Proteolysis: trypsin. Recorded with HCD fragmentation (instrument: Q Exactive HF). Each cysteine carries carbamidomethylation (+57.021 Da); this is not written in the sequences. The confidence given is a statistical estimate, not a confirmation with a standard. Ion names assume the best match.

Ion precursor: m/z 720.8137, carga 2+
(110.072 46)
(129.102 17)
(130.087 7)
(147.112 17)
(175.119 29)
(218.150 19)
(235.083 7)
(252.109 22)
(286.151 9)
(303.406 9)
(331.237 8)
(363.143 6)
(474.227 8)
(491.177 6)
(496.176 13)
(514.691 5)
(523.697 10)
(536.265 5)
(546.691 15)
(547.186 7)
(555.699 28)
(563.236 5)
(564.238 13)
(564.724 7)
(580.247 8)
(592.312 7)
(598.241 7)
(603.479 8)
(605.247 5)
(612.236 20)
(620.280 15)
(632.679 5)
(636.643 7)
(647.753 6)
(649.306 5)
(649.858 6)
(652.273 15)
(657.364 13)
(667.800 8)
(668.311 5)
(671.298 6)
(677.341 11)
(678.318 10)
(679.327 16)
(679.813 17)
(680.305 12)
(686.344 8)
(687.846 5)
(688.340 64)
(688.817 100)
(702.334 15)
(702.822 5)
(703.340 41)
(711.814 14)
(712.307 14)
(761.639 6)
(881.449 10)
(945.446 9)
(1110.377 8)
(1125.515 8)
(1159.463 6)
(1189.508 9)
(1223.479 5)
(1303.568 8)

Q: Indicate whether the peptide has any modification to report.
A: Yes, list oxidation on M6.

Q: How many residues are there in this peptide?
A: The peptide has 12 residues.

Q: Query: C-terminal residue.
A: That is lysine (K).

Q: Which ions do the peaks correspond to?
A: 147.11 y1, 218.15 y2, 331.24 y3, 945.45 y8, 1189.51 y10, 1303.57 y11, 652.27 y11(2+), 252.11 b2, 496.18 b4, 491.18 b8(2+), 1110.38 b9, 555.70 b9(2+), 1223.48 b10, 612.24 b10(2+), 647.75 b11(2+), 129.10 y1-18, 130.09 y1-17, 881.45 y8-64, 1125.52 y10-64, 620.28 y11-64(2+), 235.08 b2-17, 363.14 b3-18, 546.69 b9-18(2+), 547.19 b9-17(2+), 688.82 parent-64(2+), 711.81 parent-18(2+), 712.31 parent-17(2+), 110.07 imm. H

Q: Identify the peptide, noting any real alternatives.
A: HNEDHM[Oxidation]NSELAK (99%)

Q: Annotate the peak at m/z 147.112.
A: The identity of the m/z 147.112 peak is y1: the last residue (K), charge 1+.

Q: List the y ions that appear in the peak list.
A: y1, y2, y3, y8, y10 and y11.

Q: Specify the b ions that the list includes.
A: b2, b4, b8, b9, b10 and b11.

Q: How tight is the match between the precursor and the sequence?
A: We calculate m/z 720.8122, so the error is +2.0 ppm.